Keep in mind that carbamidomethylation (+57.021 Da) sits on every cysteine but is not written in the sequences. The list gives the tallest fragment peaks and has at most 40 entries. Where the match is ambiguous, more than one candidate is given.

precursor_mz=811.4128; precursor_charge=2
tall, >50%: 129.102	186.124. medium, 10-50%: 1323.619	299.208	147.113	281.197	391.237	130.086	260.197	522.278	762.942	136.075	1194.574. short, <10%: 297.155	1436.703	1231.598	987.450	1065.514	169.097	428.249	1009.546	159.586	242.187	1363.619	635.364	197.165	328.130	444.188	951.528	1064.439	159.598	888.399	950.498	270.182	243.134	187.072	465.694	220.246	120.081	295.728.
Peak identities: 129.102 y1-H2O+ | 130.086 y1-NH3+ | 147.113 y1+ | 169.097 b2-NH3+ | 186.124 b2+ | 242.187 y2-H2O+ | 243.134 int IE | 260.197 y2+ | 281.197 b3-H2O+ | 299.208 b3+ | 391.237 y3+ | 428.249 b4+ | 522.278 y4+ | 635.364 y5+ | 888.399 b8+ | 950.498 y8+ | 1194.574 y10+ | 1231.598 b11+ | 1323.619 y11+ | 1436.703 y12+
Match: GKIEEDSEVLMMIK
Posterior probability: 99%
Modifications: none
Theoretical neutral mass: 1620.8103 Da
Precursor error: +0.5 ppm
Matched intensity: 79%
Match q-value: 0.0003
Precursor neutral mass: 1620.811 Da

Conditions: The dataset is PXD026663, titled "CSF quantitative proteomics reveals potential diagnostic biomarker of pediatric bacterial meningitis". Species sampled: Homo sapiens. Conditions of this sample: material: cerebrospinal fluid. The proteins had been digested by trypsin. Analysis was carried out on Q Exactive. Note that fragments of known charge are reported as if singly charged.